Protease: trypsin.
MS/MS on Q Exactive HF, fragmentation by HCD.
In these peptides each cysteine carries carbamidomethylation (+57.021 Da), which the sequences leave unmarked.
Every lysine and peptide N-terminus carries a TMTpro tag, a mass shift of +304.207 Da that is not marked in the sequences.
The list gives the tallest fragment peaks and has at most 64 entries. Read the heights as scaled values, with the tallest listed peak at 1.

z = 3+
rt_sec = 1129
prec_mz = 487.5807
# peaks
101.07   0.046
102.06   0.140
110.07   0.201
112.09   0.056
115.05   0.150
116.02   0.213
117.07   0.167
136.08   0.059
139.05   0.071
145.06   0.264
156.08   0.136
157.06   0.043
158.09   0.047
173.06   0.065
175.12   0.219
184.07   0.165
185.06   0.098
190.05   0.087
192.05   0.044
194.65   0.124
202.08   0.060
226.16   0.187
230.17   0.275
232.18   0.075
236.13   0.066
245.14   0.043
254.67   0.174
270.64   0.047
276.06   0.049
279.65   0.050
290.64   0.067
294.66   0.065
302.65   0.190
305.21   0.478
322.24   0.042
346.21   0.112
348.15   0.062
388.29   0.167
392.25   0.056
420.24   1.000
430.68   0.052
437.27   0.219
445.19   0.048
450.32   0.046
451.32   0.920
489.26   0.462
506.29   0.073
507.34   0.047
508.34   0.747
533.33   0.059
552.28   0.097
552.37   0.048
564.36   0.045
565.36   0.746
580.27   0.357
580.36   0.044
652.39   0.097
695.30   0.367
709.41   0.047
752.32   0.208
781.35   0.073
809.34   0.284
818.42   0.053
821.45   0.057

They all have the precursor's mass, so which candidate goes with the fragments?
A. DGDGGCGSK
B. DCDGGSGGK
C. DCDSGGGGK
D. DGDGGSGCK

It's B: DCDGGSGGK. b and y ions with a match: 3 for A, 12 for B, 8 for C and 3 for D.

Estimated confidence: 0.99
Peak annotations: b1 (420.24), y1 (451.32), y2 (508.34), y3 (565.36), intact tag (305.21), b3 (695.30), b2 (580.27), b5 (809.34), int(GS) (145.06), b4 (752.32), y1++ (226.16), y2++ (254.67), int(GS-CO) (117.07), int(GGS-H2O) (184.07), int(GG) (115.05), y5-H2O++ (346.21), y4 (652.39), a2 (552.28), a5 (781.35), int(DG) (173.06), int(GGS) (202.08), a1 (392.25), int(CD) (276.06), y5 (709.41)